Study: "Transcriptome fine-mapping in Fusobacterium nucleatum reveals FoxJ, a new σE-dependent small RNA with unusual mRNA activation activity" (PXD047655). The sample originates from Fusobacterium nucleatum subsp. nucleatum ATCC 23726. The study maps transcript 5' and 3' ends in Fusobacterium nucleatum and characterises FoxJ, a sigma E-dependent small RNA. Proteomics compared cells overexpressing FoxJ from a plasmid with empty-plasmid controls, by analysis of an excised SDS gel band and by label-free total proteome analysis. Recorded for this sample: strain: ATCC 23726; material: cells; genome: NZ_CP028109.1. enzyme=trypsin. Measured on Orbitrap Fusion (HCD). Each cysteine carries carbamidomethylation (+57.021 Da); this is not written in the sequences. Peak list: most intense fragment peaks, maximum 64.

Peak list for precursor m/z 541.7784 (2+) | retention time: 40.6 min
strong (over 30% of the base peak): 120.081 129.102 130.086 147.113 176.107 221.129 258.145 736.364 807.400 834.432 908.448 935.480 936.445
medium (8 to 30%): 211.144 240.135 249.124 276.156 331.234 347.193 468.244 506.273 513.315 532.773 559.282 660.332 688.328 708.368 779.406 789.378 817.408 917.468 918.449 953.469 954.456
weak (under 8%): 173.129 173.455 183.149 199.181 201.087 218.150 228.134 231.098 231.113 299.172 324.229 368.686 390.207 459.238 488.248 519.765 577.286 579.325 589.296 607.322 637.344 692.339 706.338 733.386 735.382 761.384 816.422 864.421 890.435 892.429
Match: FTTRTEAEK, high, 99%
Elemental formula: C46H75N13O17 | Theoretical neutral mass: 1081.5404 Da | Error: +1.7 ppm | Explained intensity: 80% | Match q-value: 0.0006 | Species: Fusobacterium nucleatum | Measured neutral mass: 1081.542 Da
Identified fragments: 120.081 imm(F) | 129.102 y1-H2O+ | 130.086 y1-NH3+ | 147.113 y1+ | 201.087 internal-EA | 221.129 a2+ | 231.098 internal-TE | 231.113 b2-H2O+ | 249.124 b2+ | 258.145 y2-H2O+ | 276.156 y2+ | 347.193 y3+ | 368.686 b6++ | 459.238 y8-H2O++ | 468.244 y8++ | 488.248 internal-TRTE | 506.273 b4+ | 532.773 precursor-H2O++ | 577.286 y5+ | 579.325 a5+ | 607.322 b5+ | 708.368 a6+ | 733.386 y6+ | 736.364 b6+ | 779.406 a7+ | 807.400 b7+ | 816.422 y7-H2O+ | 817.408 y7-NH3+ | 834.432 y7+ | 908.448 a8+ | 917.468 y8-H2O+ | 935.480 y8+ | 936.445 b8+